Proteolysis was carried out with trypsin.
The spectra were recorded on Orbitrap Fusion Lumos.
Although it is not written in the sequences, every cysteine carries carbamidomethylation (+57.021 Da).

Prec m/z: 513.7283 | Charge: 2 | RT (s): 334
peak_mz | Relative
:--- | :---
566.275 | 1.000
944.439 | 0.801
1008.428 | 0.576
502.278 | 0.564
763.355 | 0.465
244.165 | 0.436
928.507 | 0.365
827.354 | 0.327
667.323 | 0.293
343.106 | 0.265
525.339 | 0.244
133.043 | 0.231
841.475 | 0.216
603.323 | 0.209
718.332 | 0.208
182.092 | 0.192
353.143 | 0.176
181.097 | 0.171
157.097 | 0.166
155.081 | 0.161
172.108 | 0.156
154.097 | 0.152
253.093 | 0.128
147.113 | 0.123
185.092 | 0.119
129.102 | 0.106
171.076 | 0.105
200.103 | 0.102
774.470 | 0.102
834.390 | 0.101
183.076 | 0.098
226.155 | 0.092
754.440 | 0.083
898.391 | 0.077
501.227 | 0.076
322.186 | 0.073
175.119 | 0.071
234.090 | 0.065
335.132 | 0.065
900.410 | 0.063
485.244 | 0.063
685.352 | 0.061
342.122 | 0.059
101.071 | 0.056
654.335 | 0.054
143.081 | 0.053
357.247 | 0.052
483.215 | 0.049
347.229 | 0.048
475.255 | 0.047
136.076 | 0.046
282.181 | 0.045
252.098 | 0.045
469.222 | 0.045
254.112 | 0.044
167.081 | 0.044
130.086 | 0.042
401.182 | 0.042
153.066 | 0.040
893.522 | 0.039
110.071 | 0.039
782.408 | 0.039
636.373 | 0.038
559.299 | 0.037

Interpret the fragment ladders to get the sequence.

Precursor record: m/z 513.7283 | charge 2+ | neutral mass 1025.442 Da.

Starting from water plus a proton (19.018), the y series reads from the C-terminus:
y1 175.119: +156.101 = R
y2 322.186: +147.067 = F
y3 469.222: +147.036 = M(+15.99)
y4 566.275: +97.053 = P
y5 667.323: +101.048 = T
y6 827.354: +160.031 = C(+57.02)
y7 898.391: +71.037 = A
MH+ exceeds the last y ion by 128.06, corresponding to Q

QACTPM(ox)FR matches; calculated mass 1025.442 Da.

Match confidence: 0.99
Fragment annotation: 101.071 a1, 133.043 immonium C(cam), 172.108 a2, 175.119 y1, 182.092 b2-H2O, 183.076 b2-NH3, 200.103 b2, 322.186 y2, 342.122 b3-H2O, 343.106 b3-NH3, 469.222 y3, 502.278 y4-CH4SO, 566.275 y4, 603.323 y5-CH4SO, 667.323 y5, 763.355 y6-CH4SO, 827.354 y6, 834.390 y7-CH4SO, 898.391 y7